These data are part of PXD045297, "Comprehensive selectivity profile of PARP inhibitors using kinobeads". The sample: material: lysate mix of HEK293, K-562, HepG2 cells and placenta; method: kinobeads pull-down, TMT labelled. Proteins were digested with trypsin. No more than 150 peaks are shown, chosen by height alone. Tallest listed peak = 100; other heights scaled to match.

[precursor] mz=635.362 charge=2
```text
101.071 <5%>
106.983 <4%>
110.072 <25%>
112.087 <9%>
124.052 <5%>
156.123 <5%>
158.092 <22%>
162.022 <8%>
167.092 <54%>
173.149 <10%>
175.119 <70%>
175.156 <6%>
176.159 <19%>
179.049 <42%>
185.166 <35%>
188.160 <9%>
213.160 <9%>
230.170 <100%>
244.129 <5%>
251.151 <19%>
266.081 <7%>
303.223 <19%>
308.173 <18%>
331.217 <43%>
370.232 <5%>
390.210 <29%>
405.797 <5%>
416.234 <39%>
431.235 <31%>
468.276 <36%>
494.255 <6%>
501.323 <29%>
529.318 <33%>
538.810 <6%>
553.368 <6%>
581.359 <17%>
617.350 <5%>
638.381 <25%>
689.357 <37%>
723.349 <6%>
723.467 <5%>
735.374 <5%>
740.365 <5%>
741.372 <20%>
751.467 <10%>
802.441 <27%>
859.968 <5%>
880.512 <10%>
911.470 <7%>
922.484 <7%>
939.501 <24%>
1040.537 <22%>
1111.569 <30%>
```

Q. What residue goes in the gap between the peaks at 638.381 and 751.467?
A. The spacing comes out at 113.086. That corresponds to leucine or isoleucine (L/I), residue mass 113.084.

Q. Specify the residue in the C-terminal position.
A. That is arginine (R).

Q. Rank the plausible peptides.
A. (+229.16)-THLGIEQSR
Estimated confidence: confident

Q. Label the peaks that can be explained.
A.
- 101.071: imm. Q
- 110.072: imm. H
- 112.087: imm. R-NH3
- 158.092: y1-NH3
- 175.119: y1
- 230.170: tag ion
- 303.223: a1
- 308.173: HLG internal
- 331.217: b1
- 390.210: y3
- 468.276: b2
- 553.368: a3
- 581.359: b3
- 638.381: b4
- 689.357: y6
- 723.467: a5
- 751.467: b5
- 802.441: y7
- 880.512: b6
- 939.501: y8